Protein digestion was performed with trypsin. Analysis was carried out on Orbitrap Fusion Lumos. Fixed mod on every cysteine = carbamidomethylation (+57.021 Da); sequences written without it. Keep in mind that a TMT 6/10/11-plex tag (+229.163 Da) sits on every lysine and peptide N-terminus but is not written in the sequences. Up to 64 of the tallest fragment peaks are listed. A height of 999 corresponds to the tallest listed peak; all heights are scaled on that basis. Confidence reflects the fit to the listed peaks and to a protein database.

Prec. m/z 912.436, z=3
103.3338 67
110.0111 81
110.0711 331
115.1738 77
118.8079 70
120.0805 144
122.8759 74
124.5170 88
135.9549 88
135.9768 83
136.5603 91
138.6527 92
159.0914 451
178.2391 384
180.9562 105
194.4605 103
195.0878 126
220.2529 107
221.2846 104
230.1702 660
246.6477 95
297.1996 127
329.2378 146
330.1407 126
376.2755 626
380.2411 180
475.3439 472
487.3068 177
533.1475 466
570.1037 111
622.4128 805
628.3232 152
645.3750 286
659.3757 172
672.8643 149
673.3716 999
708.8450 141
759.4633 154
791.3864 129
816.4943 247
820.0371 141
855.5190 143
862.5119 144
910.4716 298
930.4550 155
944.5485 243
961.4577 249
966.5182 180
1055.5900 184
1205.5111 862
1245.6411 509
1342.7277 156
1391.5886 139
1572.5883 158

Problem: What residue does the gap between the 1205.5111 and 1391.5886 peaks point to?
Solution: Observed difference: 186.0775. Matching residue: tryptophan (W). Residue mass: 186.0793.

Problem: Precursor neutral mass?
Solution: 2734.286 Da, found by subtracting 1.00728 from the m/z and multiplying the difference by 3.

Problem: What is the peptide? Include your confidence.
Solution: VGTGEPCCDWVGDEGAGHFVK
Chance of being right: 0.99

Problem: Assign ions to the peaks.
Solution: H immonium at 110.0711, F immonium at 120.0805, W immonium at 159.0914, int. GH at 195.0878, intact tag at 230.1702, b1 at 329.2378, y1 at 376.2755, y4²⁺ at 380.2411, y2 at 475.3439, b3 at 487.3068, int. PCCD at 533.1475, y3 at 622.4128, a5 at 645.3750, y11²⁺ at 672.8643, b5 at 673.3716, y4 at 759.4633, y5 at 816.4943, b7 at 930.4550, y7 at 944.5485, y8-H2O at 1055.5900, b9 at 1205.5111, y10 at 1245.6411, b10 at 1391.5886

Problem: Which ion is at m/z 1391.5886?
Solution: Assignment for m/z 1391.5886: b10, i.e. the first 10 residues (VGTGEPCCDW), charge 1+.

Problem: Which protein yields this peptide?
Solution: 6-phosphogluconate dehydrogenase, decarboxylating (PGD, A0ABI8A0Y7), residues 164 to 184.